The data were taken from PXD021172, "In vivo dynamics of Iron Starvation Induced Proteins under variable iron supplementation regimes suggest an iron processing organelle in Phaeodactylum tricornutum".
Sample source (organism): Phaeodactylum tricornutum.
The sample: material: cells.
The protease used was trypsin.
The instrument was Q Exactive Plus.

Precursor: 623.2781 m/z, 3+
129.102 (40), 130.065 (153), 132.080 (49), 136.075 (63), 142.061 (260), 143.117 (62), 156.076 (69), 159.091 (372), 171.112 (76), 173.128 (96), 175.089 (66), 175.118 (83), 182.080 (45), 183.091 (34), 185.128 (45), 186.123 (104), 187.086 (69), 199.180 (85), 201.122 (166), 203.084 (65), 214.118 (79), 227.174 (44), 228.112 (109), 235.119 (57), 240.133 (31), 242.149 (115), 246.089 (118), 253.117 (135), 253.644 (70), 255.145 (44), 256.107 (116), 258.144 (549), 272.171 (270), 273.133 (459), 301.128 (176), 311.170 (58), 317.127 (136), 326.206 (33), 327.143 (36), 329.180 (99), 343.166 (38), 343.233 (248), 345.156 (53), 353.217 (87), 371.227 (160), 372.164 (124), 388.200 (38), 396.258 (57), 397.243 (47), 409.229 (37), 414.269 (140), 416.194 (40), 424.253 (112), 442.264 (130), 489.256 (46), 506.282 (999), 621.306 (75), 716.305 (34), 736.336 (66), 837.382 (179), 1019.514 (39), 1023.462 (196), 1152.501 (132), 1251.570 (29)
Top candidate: [Carbamidomethyl]-GWAMNVEWTDDPHPR, leaning, 70%
Fragment assignments:
175.118,y1
272.171,y2
409.229,y3
506.282,y4
253.644,y4++
621.306,y5
736.336,y6
837.382,y7
1023.462,y8
1152.501,y9
1251.570,y10
301.128,b2
372.164,b3
255.145,y2-NH3
489.256,y4-NH3
273.133,a2
175.089,internal AM-CO
186.123,internal NV-CO
203.084,internal AM
214.118,internal NV
235.119,internal PH
246.089,internal MN
317.127,internal AMN
345.156,internal MNV
416.194,internal AMNV
159.091,W immonium